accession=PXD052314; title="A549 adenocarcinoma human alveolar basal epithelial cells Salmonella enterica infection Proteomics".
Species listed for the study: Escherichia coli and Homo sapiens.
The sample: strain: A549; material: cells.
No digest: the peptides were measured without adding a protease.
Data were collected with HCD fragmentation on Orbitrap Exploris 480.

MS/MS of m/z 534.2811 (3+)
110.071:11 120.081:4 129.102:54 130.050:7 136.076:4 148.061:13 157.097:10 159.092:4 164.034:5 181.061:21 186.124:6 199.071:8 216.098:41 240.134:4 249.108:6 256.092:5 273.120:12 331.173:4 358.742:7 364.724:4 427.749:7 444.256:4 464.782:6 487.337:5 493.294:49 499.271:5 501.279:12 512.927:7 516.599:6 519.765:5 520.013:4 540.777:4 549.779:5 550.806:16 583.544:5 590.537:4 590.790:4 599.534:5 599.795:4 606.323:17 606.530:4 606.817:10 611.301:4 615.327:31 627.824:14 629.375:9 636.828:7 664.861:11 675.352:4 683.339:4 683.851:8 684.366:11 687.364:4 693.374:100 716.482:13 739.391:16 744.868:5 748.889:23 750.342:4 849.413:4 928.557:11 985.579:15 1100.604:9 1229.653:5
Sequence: SQGVEDGPDTKRAKL - 0.99
Chemical formula: C66H113N21O25 | Monoisotopic mass: 1599.8216 Da | Error: -0.1 ppm | Bond coverage: 8 of 14 | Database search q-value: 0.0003 | From protein: SUMO-activating enzyme subunit 1 (SAE1, Q9UBE0) | Location: 185-199 | Taxon: Homo sapiens | Observed mass: 1599.821 Da | Residues the ladder does not order: S1-Q2, P8-D9, T10-K11, R12-L15
Peaks accounted for: 129.10 internal GV-CO; 157.10 internal GV; 199.07 b2-NH3; 216.10 b2; 256.09 b3-NH3; 273.12 b3; 358.74 y6++; 464.78 y8++; 487.34 y4; 493.29 y9++; 501.28 internal DTKR; 550.81 y10++; 606.32 y11-H2O++; 606.82 y11-NH3++; 615.33 y11++; 664.86 y12++; 684.37 y13-H2O++; 693.37 y13++; 716.48 y6; 748.89 y14-NH3++; 928.56 y8; 985.58 y9; 1100.60 y10; 1229.65 y11